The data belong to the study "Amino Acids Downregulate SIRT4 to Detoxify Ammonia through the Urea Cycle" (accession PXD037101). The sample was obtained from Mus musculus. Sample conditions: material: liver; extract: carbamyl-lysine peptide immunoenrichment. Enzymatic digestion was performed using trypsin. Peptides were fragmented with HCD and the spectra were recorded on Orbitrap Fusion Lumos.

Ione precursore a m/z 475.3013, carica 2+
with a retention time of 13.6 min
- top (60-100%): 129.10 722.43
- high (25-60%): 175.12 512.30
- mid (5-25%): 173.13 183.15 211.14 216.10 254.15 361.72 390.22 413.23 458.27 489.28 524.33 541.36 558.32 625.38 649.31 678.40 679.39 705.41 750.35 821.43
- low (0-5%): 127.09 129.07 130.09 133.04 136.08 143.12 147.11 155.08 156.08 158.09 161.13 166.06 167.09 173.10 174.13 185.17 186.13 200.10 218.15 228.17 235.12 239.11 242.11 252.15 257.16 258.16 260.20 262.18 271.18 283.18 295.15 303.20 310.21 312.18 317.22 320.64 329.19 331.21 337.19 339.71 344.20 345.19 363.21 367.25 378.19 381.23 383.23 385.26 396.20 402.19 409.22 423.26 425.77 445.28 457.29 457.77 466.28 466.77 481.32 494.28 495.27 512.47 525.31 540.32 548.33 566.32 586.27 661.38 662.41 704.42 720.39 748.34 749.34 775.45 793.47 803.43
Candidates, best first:
#1 KVPPQKPR | 70%
#2 none of these | 30%
Annotation:
m/z 175.12: y_1 +R
m/z 625.38: y_5
m/z 722.43: y_6 +P
m/z 361.72: y_6 2+
m/z 228.17: b_2 +KV
m/z 158.09: y_1-NH3
m/z 705.41: y_6-NH3
m/z 211.14: b_2-NH3
m/z 331.21: b_6-NH3 2+